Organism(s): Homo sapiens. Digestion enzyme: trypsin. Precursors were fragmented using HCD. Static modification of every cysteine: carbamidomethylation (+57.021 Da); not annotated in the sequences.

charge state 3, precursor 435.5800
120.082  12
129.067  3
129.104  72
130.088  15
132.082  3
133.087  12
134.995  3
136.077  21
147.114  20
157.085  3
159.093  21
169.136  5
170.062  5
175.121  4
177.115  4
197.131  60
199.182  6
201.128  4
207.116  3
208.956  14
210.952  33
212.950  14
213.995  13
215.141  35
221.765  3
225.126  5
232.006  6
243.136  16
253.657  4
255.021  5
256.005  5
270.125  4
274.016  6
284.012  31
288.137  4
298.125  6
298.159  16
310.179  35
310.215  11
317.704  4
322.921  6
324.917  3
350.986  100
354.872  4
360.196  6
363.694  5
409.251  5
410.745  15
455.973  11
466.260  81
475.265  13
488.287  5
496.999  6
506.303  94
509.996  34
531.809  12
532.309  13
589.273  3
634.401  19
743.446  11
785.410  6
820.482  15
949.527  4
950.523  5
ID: ELIEWKPVYK
ID confidence: almost certain
Modified residues: none; Formula: C64H97N13O16; Error: +0.4 ppm; Backbone bonds with an ion: 8 of 9; Protein: Magnesium transporter NIPA3 (NIPAL1, Q6NVV3); Location: 263-272; Taxon: Homo sapiens; Order not shown by the fragments: E1-L2
Peak annotations:
120.082  12 "n/a"
129.067  3 "n/a"
129.104  72 "y1-H2O"
130.088  15 "y1-NH3"
132.082  3 "n/a"
133.087  12 "n/a"
134.995  3 "n/a"
136.077  21 "imm Y"
147.114  20 "y1"
157.085  3 "n/a"
159.093  21 "imm W"
169.136  5 "internal PV-CO"
170.062  5 "n/a"
175.121  4 "n/a"
177.115  4 "n/a"
197.131  60 "internal PV"
199.182  6 "n/a"
201.128  4 "n/a"
207.116  3 "n/a"
208.956  14 "n/a"
210.952  33 "n/a"
212.950  14 "n/a"
213.995  13 "n/a"
215.141  35 "a2"
221.765  3 "n/a"
225.126  5 "b2-H2O"
232.006  6 "n/a"
243.136  16 "b2"
253.657  4 "y4^2"
255.021  5 "n/a"
256.005  5 "n/a"
270.125  4 "n/a"
274.016  6 "n/a"
284.012  31 "n/a"
288.137  4 "n/a"
298.125  6 "n/a"
298.159  16 "n/a"
310.179  35 "y2"
310.215  11 "n/a"
317.704  4 "y5^2"
322.921  6 "n/a"
324.917  3 "n/a"
350.986  100 "n/a"
354.872  4 "y8^3"
360.196  6 "internal PVY"
363.694  5 "n/a"
409.251  5 "y3"
410.745  15 "y6^2"
455.973  11 "n/a"
466.260  81 "y7-H2O^2"
475.265  13 "y7^2"
488.287  5 "n/a"
496.999  6 "n/a"
506.303  94 "y4"
509.996  34 "n/a"
531.809  12 "y8^2"
532.309  13 "y8^2 isotope"
589.273  3 "n/a"
634.401  19 "y5"
743.446  11 "n/a"
785.410  6 "n/a"
820.482  15 "y6"
949.527  4 "y7"
950.523  5 "y7 isotope"